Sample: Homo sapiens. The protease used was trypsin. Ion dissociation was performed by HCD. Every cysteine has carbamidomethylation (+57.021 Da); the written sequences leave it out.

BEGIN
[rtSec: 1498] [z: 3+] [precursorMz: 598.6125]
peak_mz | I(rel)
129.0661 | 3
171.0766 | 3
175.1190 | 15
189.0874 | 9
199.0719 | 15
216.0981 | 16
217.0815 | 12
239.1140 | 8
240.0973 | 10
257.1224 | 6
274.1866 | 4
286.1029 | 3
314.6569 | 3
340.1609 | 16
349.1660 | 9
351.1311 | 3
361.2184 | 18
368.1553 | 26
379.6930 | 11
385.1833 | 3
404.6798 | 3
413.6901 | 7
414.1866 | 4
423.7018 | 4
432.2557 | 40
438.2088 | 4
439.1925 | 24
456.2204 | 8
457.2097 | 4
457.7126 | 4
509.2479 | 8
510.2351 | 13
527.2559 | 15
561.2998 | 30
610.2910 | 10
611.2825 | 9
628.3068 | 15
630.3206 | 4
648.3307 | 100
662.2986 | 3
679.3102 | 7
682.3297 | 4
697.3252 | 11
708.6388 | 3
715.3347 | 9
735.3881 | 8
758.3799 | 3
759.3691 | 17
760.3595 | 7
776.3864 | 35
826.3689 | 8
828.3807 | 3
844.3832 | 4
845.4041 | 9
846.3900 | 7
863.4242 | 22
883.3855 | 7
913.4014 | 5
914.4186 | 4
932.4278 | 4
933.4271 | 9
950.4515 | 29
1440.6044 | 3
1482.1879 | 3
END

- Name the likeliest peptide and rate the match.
  QQQAATSESSQSEASVR
Confidence: confident, 99%

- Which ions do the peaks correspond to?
  y1 = 175.12 | y2 = 274.19 | y3 = 361.22 | y4 = 432.26 | y5 = 561.30 | y6 = 648.33 | y7 = 776.39 | y8 = 863.42 | y9 = 950.45 | b2 = 257.12 | b3 = 385.18 | b4 = 456.22 | b5 = 527.26 | b6 = 628.31 | b7 = 715.33 | b8 = 844.38 | y6-H2O = 630.32 | y7-H2O = 758.38 | y7-NH3 = 759.37 | y7-H2O²⁺ = 379.69 | y8-H2O = 845.40 | y8-NH3 = 846.39 | y8-NH3²⁺ = 423.70 | y9-NH3 = 933.43 | y15-H2O²⁺ = 760.36 | b2-H2O = 239.11 | b2-NH3 = 240.10 | b3-NH3 = 368.16 | b4-H2O = 438.21 | b4-NH3 = 439.19 | b5-H2O = 509.25 | b5-NH3 = 510.24 | b6-H2O = 610.29 | b6-NH3 = 611.28 | b7-H2O = 697.33 | b8-H2O = 826.37 | b9-H2O = 913.40 | internal-TS-H2O = 171.08 | internal-TS = 189.09 | internal-SE-H2O = 199.07 | internal-SQ = 216.10 | internal-SE = 217.08